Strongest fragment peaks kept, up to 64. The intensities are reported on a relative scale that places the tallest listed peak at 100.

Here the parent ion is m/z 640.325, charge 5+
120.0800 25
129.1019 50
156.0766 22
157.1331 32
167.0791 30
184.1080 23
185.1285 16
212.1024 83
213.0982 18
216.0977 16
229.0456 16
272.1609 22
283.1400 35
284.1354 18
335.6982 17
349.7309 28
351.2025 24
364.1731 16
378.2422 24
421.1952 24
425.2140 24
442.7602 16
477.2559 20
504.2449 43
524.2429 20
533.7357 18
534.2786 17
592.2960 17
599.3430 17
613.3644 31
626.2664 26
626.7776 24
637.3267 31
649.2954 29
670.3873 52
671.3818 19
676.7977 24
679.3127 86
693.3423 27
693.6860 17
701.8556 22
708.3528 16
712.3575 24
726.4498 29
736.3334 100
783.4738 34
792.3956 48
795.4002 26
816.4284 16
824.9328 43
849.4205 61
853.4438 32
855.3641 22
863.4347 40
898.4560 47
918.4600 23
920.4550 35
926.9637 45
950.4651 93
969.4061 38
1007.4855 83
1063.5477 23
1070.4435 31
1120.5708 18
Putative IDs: {"KKVADALTNAVAHVDDM(ox)PNALSALSDLHAH(cam)": 0.65}
Interpreted peaks:
129.1019	b2++
213.0982	y1
272.1609	int ALS
283.1400	int PNA
284.1354	y2
421.1952	y3
425.2140	y7++
504.2449	y9++
534.2786	y4
613.3644	b6
649.2954	y5
693.3423	b20+++
701.8556	y13++
726.4498	b7
736.3334	y6
816.4284	b16-NH3++
824.9328	b16++
849.4205	y7
898.4560	b17++
920.4550	y8
1007.4855	y9
1120.5708	y10

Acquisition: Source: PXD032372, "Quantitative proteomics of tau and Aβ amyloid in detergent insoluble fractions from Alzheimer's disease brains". In terms of species, the sample is from Homo sapiens. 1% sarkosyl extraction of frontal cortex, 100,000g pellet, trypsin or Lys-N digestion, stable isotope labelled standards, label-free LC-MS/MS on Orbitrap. The sample: material: frontal cortex; clinical group: Alzheimer's disease. The digestion used Lys-N. Tandem mass spectra were obtained on Orbitrap Eclipse by means of HCD fragmentation.